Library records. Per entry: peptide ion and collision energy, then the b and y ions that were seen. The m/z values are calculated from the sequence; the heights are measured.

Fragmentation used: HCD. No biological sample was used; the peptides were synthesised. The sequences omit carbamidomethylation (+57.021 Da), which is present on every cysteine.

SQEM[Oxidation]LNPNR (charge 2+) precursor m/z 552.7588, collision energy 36
<175.1190, 17.41> "y1"
<216.0979, 55.42> "b2"
<289.1619, 5.07> "y2"
<345.1405, 17.32> "b3"
<386.2146, 100.00> "y3"
<492.1759, 6.35> "b4"
<500.2576, 63.87> "y4"
<605.2599, 1.16> "b5"
<613.3416, 53.66> "y5"
<760.3770, 23.75> "y6"
<889.4196, 35.79> "y7"

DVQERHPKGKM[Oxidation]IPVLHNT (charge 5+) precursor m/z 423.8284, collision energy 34
<120.0655, 48.56> "y1"
<215.1026, 26.59> "b2"
<242.6293, 2.53> "y4(2+)"
<340.6899, 27.69> "y6(2+)"
<371.1674, 94.14> "y3"
<375.8744, 4.28> "y10(3+)"
<383.1855, 12.14> "b6(2+)"
<392.5475, 17.93> "b10(3+)"
<441.5593, 32.67> "b11(3+)"
<450.9236, 3.50> "y12(3+)"
<479.2540, 40.09> "b12(3+)"
<484.2514, 100.00> "y4"
<495.7594, 10.88> "b8(2+)"
<511.6049, 9.93> "b13(3+)"
<524.2701, 10.83> "b9(2+)"
<544.6277, 5.50> "b14(3+)"
<563.3079, 7.62> "y10(2+)"
<582.3224, 4.05> "b15(3+)"
<583.3198, 22.74> "y5"
<588.3176, 27.66> "b10(2+)"
<628.3049, 16.75> "b5"
<661.8353, 10.42> "b11(2+)"
<680.3726, 37.21> "y6"
<718.3774, 8.04> "b12(2+)"
<765.3638, 22.36> "b6"
<990.5115, 1.85> "b8"

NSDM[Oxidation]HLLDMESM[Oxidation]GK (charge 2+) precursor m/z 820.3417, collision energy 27
<147.1128, 18.84> "y1"
<202.0822, 33.94> "b2"
<204.1343, 53.17> "y2"
<317.1092, 42.92> "b3"
<351.1697, 24.38> "y3"
<438.2017, 43.31> "y4"
<601.2035, 20.35> "b5"
<662.2907, 72.41> "y11(2+)"
<698.2848, 100.00> "y6"
<714.2875, 55.86> "b6"
<719.8042, 41.58> "y12(2+)"
<763.3202, 38.94> "y13(2+)"
<813.3117, 31.54> "y7"
<827.3716, 14.31> "b7"
<926.3958, 71.97> "y8"
<942.3986, 76.81> "b8"
<1039.4799, 26.39> "y9"
<1073.4391, 11.88> "b9"
<1176.5387, 12.07> "y10"
<1202.4817, 29.17> "b10"
<1289.5137, 9.41> "b11"

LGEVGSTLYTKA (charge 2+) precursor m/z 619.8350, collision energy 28
<171.1128, 49.15> "b2"
<218.1499, 25.12> "y2"
<300.1554, 88.92> "b3"
<319.1976, 27.49> "y3"
<399.2238, 14.71> "b4"
<456.2453, 3.90> "b5"
<470.2609, 2.29> "y9(2+)"
<482.2609, 27.34> "y4"
<534.7822, 0.93> "y10(2+)"
<543.2773, 1.62> "b6"
<563.2930, 0.90> "y11(2+)"
<595.3450, 12.44> "y5"
<644.3250, 2.38> "b7"
<696.3926, 12.57> "y6"
<757.4091, 1.45> "b8"
<783.4247, 22.28> "y7"
<840.4462, 100.00> "y8"
<920.4724, 1.74> "b9"
<939.5146, 48.97> "y9"
<1021.5201, 1.04> "b10"
<1068.5571, 12.74> "y10"
<1125.5786, 43.46> "y11"